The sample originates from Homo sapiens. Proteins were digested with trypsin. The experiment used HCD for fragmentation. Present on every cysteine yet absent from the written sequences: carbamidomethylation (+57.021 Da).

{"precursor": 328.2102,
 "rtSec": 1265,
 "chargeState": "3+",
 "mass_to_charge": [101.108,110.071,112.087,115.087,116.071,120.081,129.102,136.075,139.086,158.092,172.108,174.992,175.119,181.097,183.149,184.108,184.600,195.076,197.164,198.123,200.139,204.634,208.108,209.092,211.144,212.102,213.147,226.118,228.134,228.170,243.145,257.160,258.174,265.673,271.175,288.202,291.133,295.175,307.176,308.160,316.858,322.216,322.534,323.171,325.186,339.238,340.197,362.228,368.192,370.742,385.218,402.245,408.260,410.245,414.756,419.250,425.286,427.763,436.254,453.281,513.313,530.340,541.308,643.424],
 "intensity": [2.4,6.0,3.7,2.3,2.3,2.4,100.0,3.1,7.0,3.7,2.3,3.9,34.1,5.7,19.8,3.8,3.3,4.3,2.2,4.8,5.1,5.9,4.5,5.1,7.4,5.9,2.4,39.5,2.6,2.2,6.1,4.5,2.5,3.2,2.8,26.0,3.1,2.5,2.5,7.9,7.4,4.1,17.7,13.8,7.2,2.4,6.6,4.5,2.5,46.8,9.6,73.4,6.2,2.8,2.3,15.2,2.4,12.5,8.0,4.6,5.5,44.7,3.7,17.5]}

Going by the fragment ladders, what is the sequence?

The precursor is at m/z 328.2102, its charge is 3+, and its neutral mass is 981.609 Da.

For the y series, read from the C-terminus and start from water plus a proton (19.018):
y1 175.119: +156.101 = R
y2 288.202: +113.083 = L/I
y3 402.245: +114.043 = N
y4 530.340: +128.095 = K
y5 643.424: +113.084 = L/I
Interval from the last y ion to the full peptide (MH+): 339.19 = a gap that this step does not resolve

b ladder as read from the N-terminus, with a proton (1.007) as the base:
b2 243.145: +242.138 = a gap that could be E + L/I, or K + N
b3 340.197: +97.052 = P
b4 453.281: +113.084 = L/I

Together the steps give <gap 242.138>PLKNLR, with each open stretch written as its mass. I and L are not distinguished.

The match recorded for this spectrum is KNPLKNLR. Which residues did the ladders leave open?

Gap 242.138 -> KN (242.138)
The peptide's calculated mass is 981.608 Da.

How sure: secure, 99%
Peak labels: 402.245 -> y3 | 370.742 -> y6^2+ | 530.340 -> y4 | 226.118 -> b2-17 | 175.119 -> y1 | 288.202 -> y2 | 183.149 -> int(PL-28) | 322.534 -> prec-17^3+ | 643.424 -> y5 | 419.250 -> y7-17^2+ | 323.171 -> b3-17 | 427.763 -> y7^2+ | 385.218 -> y3-17 | 436.254 -> b4-17 | 211.144 -> int(PL) | 325.186 -> int(NPL) | 340.197 -> b3 | 243.145 -> b2 | 212.102 -> int(NP) | 513.313 -> y4-17 | 200.139 -> int(NL-28) | 453.281 -> b4 | 362.228 -> y6-17^2+ | 257.160 -> y4-17^2+ | 322.216 -> y5^2+ | 184.108 -> int(NP-28) | 112.087 -> R-17 immonium | 158.092 -> y1-17 | 265.673 -> y4^2+ | 271.175 -> y2-17 | 228.134 -> int(NL) | 339.238 -> int(PLK) | 425.286 -> a4 | 101.108 -> a1